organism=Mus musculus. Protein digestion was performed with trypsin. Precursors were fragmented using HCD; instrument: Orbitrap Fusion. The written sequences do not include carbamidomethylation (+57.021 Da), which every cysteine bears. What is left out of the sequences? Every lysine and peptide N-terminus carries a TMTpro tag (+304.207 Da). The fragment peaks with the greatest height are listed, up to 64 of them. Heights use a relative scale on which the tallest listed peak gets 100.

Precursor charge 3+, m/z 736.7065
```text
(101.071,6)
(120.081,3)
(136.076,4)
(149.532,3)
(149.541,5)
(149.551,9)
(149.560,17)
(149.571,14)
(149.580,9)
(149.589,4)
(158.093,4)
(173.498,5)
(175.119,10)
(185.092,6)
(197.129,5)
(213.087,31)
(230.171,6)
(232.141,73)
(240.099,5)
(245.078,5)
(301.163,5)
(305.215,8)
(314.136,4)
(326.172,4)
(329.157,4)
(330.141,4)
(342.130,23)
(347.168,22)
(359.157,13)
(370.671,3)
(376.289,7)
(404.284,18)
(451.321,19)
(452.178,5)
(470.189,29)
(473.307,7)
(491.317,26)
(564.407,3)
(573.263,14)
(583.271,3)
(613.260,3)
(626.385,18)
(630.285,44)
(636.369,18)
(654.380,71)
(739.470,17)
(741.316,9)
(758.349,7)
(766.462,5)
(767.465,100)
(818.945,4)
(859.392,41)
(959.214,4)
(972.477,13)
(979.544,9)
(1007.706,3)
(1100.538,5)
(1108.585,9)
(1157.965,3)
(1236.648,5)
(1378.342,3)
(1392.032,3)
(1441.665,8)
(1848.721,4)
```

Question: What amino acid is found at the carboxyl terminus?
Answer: Arginine (R).

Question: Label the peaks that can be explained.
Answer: y1+ = 175.119, y2+ = 232.141, y3+ = 347.168, y5+ = 573.263, y6+ = 630.285, y7+ = 758.349, y8+ = 859.392, y9+ = 972.477, y10+ = 1100.538, y13+ = 1441.665, b1+ = 404.284, b2+ = 491.317, b3+ = 654.380, b4+ = 767.465, b6+ = 979.544, b7+ = 1108.585, b8+ = 1236.648, y1-NH3+ = 158.093, y3-H2O+ = 329.157, y3-NH3+ = 330.141, y6-NH3+ = 613.260, y7-NH3+ = 741.316, y7-H2O++ = 370.671, b2-H2O+ = 473.307, b3-H2O+ = 636.369, a1+ = 376.289, a3+ = 626.385, a4+ = 739.470, int. PD-CO = 185.092, int. PD = 213.087, int. DE = 245.078, int. IPD = 326.172, int. PDE = 342.130, int. PDEQ = 470.189, int. PDEQI = 583.271, immonium Q = 101.071, immonium Y = 136.076, tag ion = 305.215

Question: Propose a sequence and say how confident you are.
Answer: VSYIPDEQITQGPEN[Deamidated]GR (99%)

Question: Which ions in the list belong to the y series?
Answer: y1, y2, y3, y5, y6, y7, y8, y9, y10 and y13.

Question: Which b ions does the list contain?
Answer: b1, b2, b3, b4, b6, b7 and b8.

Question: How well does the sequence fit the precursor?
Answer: We calculate m/z 736.7083, so the error is -2.4 ppm.